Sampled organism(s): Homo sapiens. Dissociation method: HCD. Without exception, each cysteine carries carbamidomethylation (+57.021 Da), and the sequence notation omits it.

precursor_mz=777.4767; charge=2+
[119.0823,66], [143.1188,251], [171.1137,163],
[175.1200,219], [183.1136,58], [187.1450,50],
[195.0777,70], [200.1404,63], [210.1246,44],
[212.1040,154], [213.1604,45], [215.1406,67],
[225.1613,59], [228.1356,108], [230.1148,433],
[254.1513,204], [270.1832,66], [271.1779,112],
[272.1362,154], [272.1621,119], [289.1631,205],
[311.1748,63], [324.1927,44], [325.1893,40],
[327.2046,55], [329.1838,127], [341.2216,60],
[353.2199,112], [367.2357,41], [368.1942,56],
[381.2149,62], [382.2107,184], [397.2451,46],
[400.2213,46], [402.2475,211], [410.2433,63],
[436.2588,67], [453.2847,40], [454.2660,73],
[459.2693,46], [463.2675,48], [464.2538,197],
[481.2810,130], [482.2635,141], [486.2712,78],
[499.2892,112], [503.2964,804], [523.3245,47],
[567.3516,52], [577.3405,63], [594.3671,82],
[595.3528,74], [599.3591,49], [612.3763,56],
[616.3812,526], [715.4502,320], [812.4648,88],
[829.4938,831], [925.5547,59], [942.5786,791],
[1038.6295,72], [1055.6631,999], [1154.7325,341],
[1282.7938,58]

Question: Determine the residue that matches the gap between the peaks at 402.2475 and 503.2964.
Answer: The gap comes to 101.0489. The residue that fits is threonine (T), residue mass 101.0477.

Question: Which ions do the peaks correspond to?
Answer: 143.12 a2 | 171.11 b2 | 175.12 y1 | 187.15 internal-LT-CO | 200.14 internal-QV-CO | 212.10 internal-TQ-H2O | 213.16 internal-VL | 215.14 internal-LT | 228.14 internal-QV | 230.11 internal-TQ | 254.15 b3-H2O | 272.14 y2-NH3 | 272.16 b3 | 289.16 y2 | 311.17 internal-TQV-H2O | 327.20 internal-LNV | 329.18 internal-TQV | 341.22 internal-QVL | 382.21 b4-H2O | 400.22 b4 | 402.25 y3 | 481.28 b5-H2O | 482.26 b5-NH3 | 486.27 y4-NH3 | 499.29 b5 | 503.30 y4 | 594.37 b6-H2O | 595.35 b6-NH3 | 599.36 y5-NH3 | 612.38 b6 | 616.38 y5 | 715.45 y6 | 812.46 y7-NH3 | 829.49 y7 | 925.55 y8-NH3 | 942.58 y8 | 1038.63 y9-NH3 | 1055.66 y9 | 1154.73 y10 | 1282.79 y11

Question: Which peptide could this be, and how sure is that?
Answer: GLTQVLLNVLTLNR
Probability correct: 0.99

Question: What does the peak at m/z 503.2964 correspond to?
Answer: Peak at m/z 503.2964, assigned y4: the last 4 residues (TLNR), charge 1+.

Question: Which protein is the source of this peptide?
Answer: Glutathione hydrolase 7 (GGT7, Q9UJ14), residues 572 to 585.

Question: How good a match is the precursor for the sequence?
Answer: The expected m/z is 777.4723, making the error +5.6 ppm.

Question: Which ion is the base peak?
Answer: Ion y9 is the peak at m/z 1055.6631: the last 9 residues (LLNVLTLNR), charge 1+.